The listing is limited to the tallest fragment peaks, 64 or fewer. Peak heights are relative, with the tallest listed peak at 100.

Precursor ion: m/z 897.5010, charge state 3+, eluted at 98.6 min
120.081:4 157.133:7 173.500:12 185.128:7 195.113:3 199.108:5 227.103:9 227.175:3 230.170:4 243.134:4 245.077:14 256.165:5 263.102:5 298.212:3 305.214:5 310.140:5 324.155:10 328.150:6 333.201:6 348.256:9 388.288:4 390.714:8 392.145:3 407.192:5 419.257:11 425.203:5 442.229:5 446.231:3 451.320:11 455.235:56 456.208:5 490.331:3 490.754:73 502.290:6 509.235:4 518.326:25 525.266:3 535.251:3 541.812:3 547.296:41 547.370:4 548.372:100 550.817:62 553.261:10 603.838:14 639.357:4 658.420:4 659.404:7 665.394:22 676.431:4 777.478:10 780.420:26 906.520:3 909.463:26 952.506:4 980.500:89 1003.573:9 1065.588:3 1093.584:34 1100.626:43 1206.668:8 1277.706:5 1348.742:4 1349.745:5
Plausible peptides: {"(tmtpro)-NVFDEAILAALEPPETQPK(tmtpro)": "99%"}
Mods: a TMTpro tag on the N-terminus and a TMTpro tag on K19; Error: -0.4 ppm; Explained intensity: 71%; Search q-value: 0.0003; Residues whose order the peaks leave open: L11-E12
Fragment assignments:
120.08: F immonium
157.13: internal-AI-CO
185.13: internal-AI
195.11: internal-PP
199.11: internal-EP-CO
227.10: internal-EP
227.18: internal-IL
243.13: internal-LE
245.08: internal-DE
256.17: internal-LAA
263.10: internal-FD
298.21: internal-AIL
305.21: whole tag
310.14: internal-PET-H2O
324.16: internal-EPP
328.15: internal-PET
392.15: internal-FDE
419.26: b_1
425.20: internal-PPET
451.32: y_1
456.21: internal-PETQ
490.33: a_2
502.29: y_6 2+
518.33: b_2
541.81: y_7-H2O 2+
548.37: y_2
550.82: y_7 2+
553.26: internal-PPETQ
658.42: y_3-H2O
659.40: y_3-NH3
665.39: b_3
676.43: y_3
777.48: y_4
780.42: b_4
906.52: y_5
909.46: b_5
952.51: a_6
980.50: b_6
1003.57: y_6
1065.59: a_7
1093.58: b_7
1100.63: y_7
1206.67: b_8
1277.71: b_9
1348.74: b_10
1349.75: b_10 M+1

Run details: The analysed material came from Rattus norvegicus. Recorded for this sample: material: whole brain. The peptides come from proteins digested with trypsin. Which instrument and fragmentation? Orbitrap Fusion and HCD.